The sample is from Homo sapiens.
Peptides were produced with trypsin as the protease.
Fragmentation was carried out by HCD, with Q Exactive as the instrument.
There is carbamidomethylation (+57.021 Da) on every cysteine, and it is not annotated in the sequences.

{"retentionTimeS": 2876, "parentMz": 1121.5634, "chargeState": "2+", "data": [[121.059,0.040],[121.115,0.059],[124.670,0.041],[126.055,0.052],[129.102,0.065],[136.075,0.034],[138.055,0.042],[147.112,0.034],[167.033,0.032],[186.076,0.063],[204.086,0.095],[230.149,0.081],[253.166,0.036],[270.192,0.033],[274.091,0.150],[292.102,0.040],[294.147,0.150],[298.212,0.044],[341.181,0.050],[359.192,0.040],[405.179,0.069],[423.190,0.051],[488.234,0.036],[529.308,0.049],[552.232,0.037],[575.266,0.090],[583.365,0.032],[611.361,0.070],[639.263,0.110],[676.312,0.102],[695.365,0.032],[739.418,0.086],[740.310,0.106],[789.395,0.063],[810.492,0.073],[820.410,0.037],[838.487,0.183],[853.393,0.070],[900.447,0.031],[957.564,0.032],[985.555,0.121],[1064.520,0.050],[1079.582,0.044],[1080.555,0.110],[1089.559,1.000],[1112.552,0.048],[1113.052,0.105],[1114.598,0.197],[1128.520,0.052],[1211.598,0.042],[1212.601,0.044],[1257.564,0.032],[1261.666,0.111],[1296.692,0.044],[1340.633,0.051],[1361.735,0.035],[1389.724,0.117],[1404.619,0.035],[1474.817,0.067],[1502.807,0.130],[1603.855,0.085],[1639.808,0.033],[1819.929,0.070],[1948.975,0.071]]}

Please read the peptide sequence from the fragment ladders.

A neutral mass of 2241.112 Da follows from the precursor at m/z 1121.5634 with charge 2+.

Starting from water plus a proton (19.018), the y series reads from the C-terminus:
y1 147.112: +128.094 = K
y2 294.147: +147.035 = M(+15.99)
y3 423.190: +129.043 = E
y4 552.232: +129.042 = E
y5 639.263: +87.031 = S
y6 740.310: +101.047 = T
y7 853.393: +113.083 = L/I
y9 1128.520: +275.127 = a gap that may be F + Q, or K + M(+15.99) (this step gives no order)
y10 1257.564: +129.044 = E
y11 1404.619: +147.055 = F
Difference between MH+ and the last y ion: 837.50 = an unassigned stretch

In the b series, reading runs from the N-terminus and begins at a proton (1.007):
b2 270.192: +269.185 = a gap that may be L/I + R (this step gives no order)
b? 611.361: +341.169 = an unassigned stretch
b? 739.418: +128.057 = Q
b? 838.487: +99.069 = V
b? 985.555: +147.068 = F
b? 1114.598: +129.043 = E
b? 1261.666: +147.068 = F
b? 1389.724: +128.058 = Q
b? 1502.807: +113.083 = L/I
b? 1603.855: +101.048 = T
b? 1819.929: +216.074 = a gap that may be D + T, or E + S (this step gives no order)
b? 1948.975: +129.046 = E
How far from the last b ion to MH+ minus water? 275.13 = a gap that may be F + Q, or K + M(+15.99) (this step gives no order)

From these steps alone: {269.185}{341.169}QVFEFQLTSEEM[Oxidation]K. Any L could be I.

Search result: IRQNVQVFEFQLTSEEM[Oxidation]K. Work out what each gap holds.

IR accounts for the 269.185 gap (calc. 269.185).
QNV accounts for the 341.169 gap (calc. 341.170).
Calculated mass 2241.110 Da; observed 2241.112 Da.

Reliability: near certain, 99%
Annotated peaks: 129.102 [y1-18], 147.112 [y1], 230.149 [y2-64], 253.166 [b2-17], 270.192 [b2], 294.147 [y2], 359.192 [y3-64], 405.179 [y3-18], 423.190 [y3], 488.234 [y4-64], 552.232 [y4], 575.266 [y5-64], 583.365 [a5], 611.361 [b5], 639.263 [y5], 676.312 [y6-64], 695.365 [b11(2+)], 739.418 [b6], 740.310 [y6], 789.395 [y7-64], 810.492 [a7], 838.487 [b7], 853.393 [y7], 957.564 [a8], 985.555 [b8], 1064.520 [y9-64], 1089.559 [parent-64(2+)], 1112.552 [parent-18(2+)], 1113.052 [parent-17(2+)], 1114.598 [b9], 1128.520 [y9], 1257.564 [y10], 1261.666 [b10], 1340.633 [y11-64], 1361.735 [a11], 1389.724 [b11], 1404.619 [y11], 1474.817 [a12], 1502.807 [b12], 1603.855 [b13], 1819.929 [b15], 1948.975 [b16]